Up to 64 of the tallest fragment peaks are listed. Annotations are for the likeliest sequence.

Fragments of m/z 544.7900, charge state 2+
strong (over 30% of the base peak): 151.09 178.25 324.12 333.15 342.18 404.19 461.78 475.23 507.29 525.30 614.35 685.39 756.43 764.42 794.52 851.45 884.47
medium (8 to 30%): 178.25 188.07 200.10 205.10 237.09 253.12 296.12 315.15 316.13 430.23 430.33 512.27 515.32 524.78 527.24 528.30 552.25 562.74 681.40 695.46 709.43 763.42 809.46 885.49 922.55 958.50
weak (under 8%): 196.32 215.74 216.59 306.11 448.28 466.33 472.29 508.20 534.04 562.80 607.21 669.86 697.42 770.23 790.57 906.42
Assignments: 205.10 is y_1 +W; 333.15 is y_2 +Q; 404.19 is y_3 +A; 475.23 is y_4 +A; 430.23 is b_5; 614.35 is b_7 +IA; 685.39 is b_8 +A; 756.43 is b_9 +A; 884.47 is b_10 +Q; 315.15 is y_2-H2O; 316.13 is y_2-NH3; 525.30 is b_6-H2O; 342.18 is int(AAAQ)
Candidate sequences: {"VASTAIAAAQW": "confident, 99%"}
Modifications: none
Bonds covered: 5 of 10
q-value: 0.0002
Observed mass: 1087.565 Da
Stretches of unproven order: V1-A5, I6-A7

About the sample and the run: Sample: Homo sapiens. Immunopeptidome study searching for HLA class I ligands derived from upstream open reading frames (uORFs) in malignant and benign tissues to find tumor-associated antigens. This deposit holds only benign CD34-enriched hematopoietic progenitor cells from five donors, each measured in 3 to 5 technical replicate injections. Experimental condition: material: CD34-enriched hematopoietic progenitor cells from mobilized blood; clinical group: benign (no hematological malignancy); extract: HLA class I peptides (W6/32 immunoaffinity); method: nano-LC-MS/MS, Orbitrap Fusion Lumos, CID, positive. A protease was not used on the sample before the peptides were measured. The fragments were produced by CID.